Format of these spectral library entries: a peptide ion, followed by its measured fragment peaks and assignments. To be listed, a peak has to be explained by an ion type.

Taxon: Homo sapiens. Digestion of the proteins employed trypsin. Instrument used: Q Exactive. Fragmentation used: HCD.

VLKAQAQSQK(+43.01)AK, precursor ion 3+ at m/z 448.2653
(101.071) 19 immonium Q
(129.102) 100 y1-H2O
(130.086) 10 y1-NH3
(147.113) 23 y1
(185.165) 62 a2
(200.103) 8 internal AQ
(200.139) 7 y2-H2O
(213.160) 19 b2
(216.098) 4 internal QS
(218.151) 11 y2
(242.185) 10 internal LK
(306.195) 8 b6(2+)
(389.252) 13 y3
(399.236) 3 internal KAQA
(517.311) 8 y4
(540.349) 7 b5
(557.307) 21 y10-NH3(2+)
(565.817) 42 y10(2+)
(587.312) 9 y5-NH3
(604.342) 48 y5
(611.386) 11 b6
(613.845) 23 y11-NH3(2+)
(622.359) 28 y11(2+)
(715.371) 7 y6-NH3
(803.429) 7 y7
(985.509) 4 y9-NH3
(1002.540) 12 y9
Confidence: 0.90

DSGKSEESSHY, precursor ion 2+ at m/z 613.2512
(110.072) 97 immonium H
(136.076) 8 immonium Y
(175.071) 12 a2
(182.081) 2 y1
(185.055) 2 b2-H2O
(186.124) 52 internal GK
(197.103) 2 internal SH-CO
(203.066) 10 b2
(225.098) 6 internal SH
(242.077) 6 b3-H2O
(273.156) 6 internal SGK
(319.140) 41 y2
(370.170) 12 b4-H2O
(388.183) 9 b4
(406.172) 10 y3
(457.199) 2 b5-H2O
(475.213) 10 b5
(483.713) 20 y8(2+)
(493.205) 14 y4
(503.217) 2 y9-H2O(2+)
(512.222) 51 y9(2+)
(513.710) 27 b10-H2O(2+)
(522.715) 61 b10(2+)
(546.732) 7 y10-H2O(2+)
(555.739) 70 y10(2+)
(586.243) 7 b6-H2O
(604.740) 34 p-NH3(2+)
(622.249) 16 y5
(733.296) 13 b7
(751.287) 20 y6
(802.320) 6 b8-H2O
(838.320) 100 y7
(889.355) 16 b9-H2O
(907.362) 30 b9
(966.405) 4 y8
(1023.442) 14 y9
(1044.424) 5 b10
Confidence: 0.99

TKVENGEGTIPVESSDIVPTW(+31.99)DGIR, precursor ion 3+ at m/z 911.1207
(197.128) 5 internal PV
(230.150) 2 b2
(326.171) 9 internal PVE
(345.225) 7 y3
(413.204) 3 internal PVES
(419.139) 3 internal ESSD
(438.714) 21 y7(2+)
(460.250) 2 y4
(488.248) 4 y8(2+)
(613.321) 2 b12(2+)
(615.262) 20 internal PVESSD
(677.842) 2 b13(2+)
(678.326) 2 y5
(758.366) 2 b7
(779.367) 4 y6
(813.386) 5 b16-H2O(2+)
(822.391) 9 b16(2+)
(851.918) 4 y15(2+)
(858.412) 2 y7-H2O
(869.928) 3 b17-H2O(2+)
(876.420) 100 y7
(898.423) 2 b9-H2O
(899.423) 2 b9-H2O+i
(916.441) 5 b9
(928.470) 2 b18(2+)
(975.489) 30 y8
(1011.514) 8 b10-H2O
(1029.522) 39 b10
(1088.574) 9 y9
(1203.602) 7 y10
(1225.648) 6 b12
(1290.638) 4 y11
(1354.696) 3 b13
(1377.664) 5 y12
(1506.707) 3 y13
(1643.776) 4 b16
(1702.834) 2 y15
(1756.859) 2 b17
(1855.929) 4 b18
Confidence: 0.90